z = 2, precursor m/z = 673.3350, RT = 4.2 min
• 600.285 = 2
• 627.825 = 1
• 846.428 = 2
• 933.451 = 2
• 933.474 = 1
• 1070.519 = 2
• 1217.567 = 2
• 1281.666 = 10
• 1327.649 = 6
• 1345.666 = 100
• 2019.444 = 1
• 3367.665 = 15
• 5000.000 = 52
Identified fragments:
mz,ion
846.428,b7
933.451,b8
1070.519,b9
600.285,b10^2+
1345.666,p
Assignment: M[+15.9949]ARLTWASHEK (confidence 90%)
PTMs: oxidation on M1
Elemental formula: C58H92N18O17S
Matched intensity: 55%
Bonds covered: 4 of 10
Protein's organism: Homo sapiens
Neutral mass: 1344.655 Da
Specificity: one end was not made by the enzyme
Order taken from the database: M1-A7

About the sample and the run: The sample analysed here came from Homo sapiens. The proteins were cleaved with trypsin. Recorded with CID fragmentation (instrument: timsTOF Pro).